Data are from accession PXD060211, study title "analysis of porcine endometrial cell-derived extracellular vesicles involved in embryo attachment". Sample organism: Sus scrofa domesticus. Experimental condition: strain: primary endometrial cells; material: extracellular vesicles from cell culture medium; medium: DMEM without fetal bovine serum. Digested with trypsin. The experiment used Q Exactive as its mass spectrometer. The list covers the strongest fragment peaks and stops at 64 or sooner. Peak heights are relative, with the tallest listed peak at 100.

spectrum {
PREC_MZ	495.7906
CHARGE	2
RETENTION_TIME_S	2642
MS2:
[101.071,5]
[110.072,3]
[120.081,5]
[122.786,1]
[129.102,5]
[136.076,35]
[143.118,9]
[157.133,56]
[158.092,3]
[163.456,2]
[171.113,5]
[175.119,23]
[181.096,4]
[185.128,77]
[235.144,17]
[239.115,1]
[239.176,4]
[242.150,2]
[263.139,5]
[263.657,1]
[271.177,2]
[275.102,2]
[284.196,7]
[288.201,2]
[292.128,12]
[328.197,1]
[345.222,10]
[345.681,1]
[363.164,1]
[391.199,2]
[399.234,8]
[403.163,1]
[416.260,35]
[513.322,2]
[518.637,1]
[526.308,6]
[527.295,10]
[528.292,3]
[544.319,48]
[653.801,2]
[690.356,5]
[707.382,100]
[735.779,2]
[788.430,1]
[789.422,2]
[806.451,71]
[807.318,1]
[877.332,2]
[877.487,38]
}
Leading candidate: LAVYQAGLR, high
Molecular formula: C45H75N13O12
Calculated mass: 989.5658 Da
Share of listed intensity explained: 92%
Cleavages seen: 8 of 8
Precursor neutral mass: 989.567 Da
Residues whose order the peaks leave open: none
Marked peaks: immonium Q at 101.071, immonium Y at 136.076, internal AV-CO at 143.118, a(2) at 157.133, y(1)-NH3 at 158.092, internal AV at 171.113, y(1) at 175.119, b(2) at 185.128, internal VY-CO at 235.144, internal AGL at 242.150, internal VY at 263.139, y(2)-NH3 at 271.177, b(3) at 284.196, y(2) at 288.201, internal YQ at 292.128, y(3)-NH3 at 328.197, y(3) at 345.222, y(6)-NH3++ at 345.681, internal YQA at 363.164, internal VYQ at 391.199, y(4)-NH3 at 399.234, y(4) at 416.260, y(5)-NH3 at 527.295, y(5) at 544.319, y(6)-NH3 at 690.356, y(6) at 707.382, y(7)-NH3 at 789.422, y(7) at 806.451, y(8) at 877.487